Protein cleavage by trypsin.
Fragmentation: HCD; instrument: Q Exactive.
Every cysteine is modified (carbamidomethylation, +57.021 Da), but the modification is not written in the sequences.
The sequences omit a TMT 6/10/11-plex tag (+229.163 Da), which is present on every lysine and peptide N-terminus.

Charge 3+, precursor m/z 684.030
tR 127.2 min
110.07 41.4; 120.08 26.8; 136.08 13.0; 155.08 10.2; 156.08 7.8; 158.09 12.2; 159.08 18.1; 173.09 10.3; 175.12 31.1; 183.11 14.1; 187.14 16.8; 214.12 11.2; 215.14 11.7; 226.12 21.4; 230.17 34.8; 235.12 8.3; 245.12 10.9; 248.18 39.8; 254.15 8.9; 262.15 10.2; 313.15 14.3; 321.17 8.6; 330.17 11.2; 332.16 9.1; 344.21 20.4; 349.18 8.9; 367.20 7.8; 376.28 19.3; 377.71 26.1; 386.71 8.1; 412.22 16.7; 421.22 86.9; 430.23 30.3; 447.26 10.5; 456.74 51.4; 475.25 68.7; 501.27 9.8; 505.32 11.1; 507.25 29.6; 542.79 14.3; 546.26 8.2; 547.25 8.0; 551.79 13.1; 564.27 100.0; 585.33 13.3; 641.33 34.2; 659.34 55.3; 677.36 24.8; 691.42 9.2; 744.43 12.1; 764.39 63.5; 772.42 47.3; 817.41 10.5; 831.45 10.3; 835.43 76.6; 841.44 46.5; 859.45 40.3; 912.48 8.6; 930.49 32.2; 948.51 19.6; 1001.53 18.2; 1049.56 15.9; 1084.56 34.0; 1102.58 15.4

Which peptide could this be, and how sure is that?
NMPSLSAATLASLGGTSSR [0.99]

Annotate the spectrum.
internal-AT-H2O = 155.08, y1-NH3 = 158.09, internal-SA = 159.08, internal-AT = 173.09, y1 = 175.12, internal-TL-CO = 187.14, internal-TL = 215.14, whole tag = 230.17, y2-NH3 = 245.12, y2 = 262.15, y3-NH3 = 332.16, b1 = 344.21, y3 = 349.18, a2 = 447.26, b2 = 475.25, y5 = 507.25, y6-H2O = 546.26, y6-NH3 = 547.25, y12-H2O++ = 551.79, y6 = 564.27, b4-H2O = 641.33, b4 = 659.34, y7 = 677.36, a5 = 744.43, y8 = 764.39, b5 = 772.42, y9-H2O = 817.41, y9 = 835.43, b6-H2O = 841.44, b6 = 859.45, b7-H2O = 912.48, b7 = 930.49, y10 = 948.51, b8 = 1001.53, y11 = 1049.56, b9-H2O = 1084.56, b9 = 1102.58

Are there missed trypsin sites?
None present.